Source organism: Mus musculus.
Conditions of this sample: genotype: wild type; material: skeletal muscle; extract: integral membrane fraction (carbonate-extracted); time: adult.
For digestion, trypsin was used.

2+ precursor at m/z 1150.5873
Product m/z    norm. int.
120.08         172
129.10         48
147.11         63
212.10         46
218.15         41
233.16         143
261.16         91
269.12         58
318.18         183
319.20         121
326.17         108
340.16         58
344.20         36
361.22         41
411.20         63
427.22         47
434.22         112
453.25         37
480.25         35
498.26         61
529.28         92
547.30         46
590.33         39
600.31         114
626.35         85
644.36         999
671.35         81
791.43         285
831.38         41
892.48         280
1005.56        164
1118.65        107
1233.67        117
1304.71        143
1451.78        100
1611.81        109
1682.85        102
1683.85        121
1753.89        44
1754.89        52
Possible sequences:
1. FLGAGTAAC(cam)FADLLTFPLDTAK 99%
Mods: carbamidomethylation on C9
Chemical formula: C106H162N24O31S
Monoisotopic mass: 2299.1559 Da
Explained intensity: 88%
Protein match: Putative mitochondrial transporter UCP3 (Ucp3, P56501)
Residues: 17-38
Order not shown by the fragments: F1-L2, A4-A7, P17-L18
Labelled peaks: y1 147.11, y2 218.15, y3 319.20, y4 434.22, y6 644.36, y7 791.43, y8 892.48, y9 1005.56, y10 1118.65, y11 1233.67, y12 1304.71, y13 1451.78, y14 1611.81, y15 1682.85, b2 261.16, b3 318.18, y1-H2O 129.10, y6-H2O 626.35, b6-H2O 529.28, b7-H2O 600.31, b8-H2O 671.35, b9-H2O 831.38, a2 233.16, internal PLD 326.17, internal PLDT 427.22, internal PLDTA 498.26, Imm-F 120.08, y15 iso1 1683.85